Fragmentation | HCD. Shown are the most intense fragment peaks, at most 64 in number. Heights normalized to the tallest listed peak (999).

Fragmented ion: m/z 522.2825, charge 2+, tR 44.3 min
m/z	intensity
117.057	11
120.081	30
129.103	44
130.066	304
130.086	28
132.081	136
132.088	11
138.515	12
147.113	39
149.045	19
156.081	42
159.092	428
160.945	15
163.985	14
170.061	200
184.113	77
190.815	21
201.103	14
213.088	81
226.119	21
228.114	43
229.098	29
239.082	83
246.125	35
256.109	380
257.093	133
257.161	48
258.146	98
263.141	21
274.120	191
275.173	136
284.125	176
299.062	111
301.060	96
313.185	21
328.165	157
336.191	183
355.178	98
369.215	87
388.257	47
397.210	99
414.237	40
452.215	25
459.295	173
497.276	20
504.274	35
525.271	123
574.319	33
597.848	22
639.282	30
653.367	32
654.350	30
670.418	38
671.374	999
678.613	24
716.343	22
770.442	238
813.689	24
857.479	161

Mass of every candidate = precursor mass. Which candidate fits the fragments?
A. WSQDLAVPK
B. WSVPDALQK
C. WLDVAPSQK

Candidate B: WSVPDALQK. Matching b and y ions: 4 for A, 10 for B and 3 for C.

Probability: 99%
Annotation: 147.113 = y1 | 275.173 = y2 | 388.257 = y3 | 459.295 = y4 | 574.319 = y5 | 671.374 = y6 | 336.191 = y6++ | 770.442 = y7 | 857.479 = y8 | 274.120 = b2 | 129.103 = y1-H2O | 130.086 = y1-NH3 | 257.161 = y2-H2O | 258.146 = y2-NH3 | 653.367 = y6-H2O | 654.350 = y6-NH3 | 256.109 = b2-H2O | 355.178 = b3-H2O | 246.125 = a2 | 213.088 = internal PD | 284.125 = internal PDA | 397.210 = internal PDAL | 525.271 = internal PDALQ | 159.092 = W immonium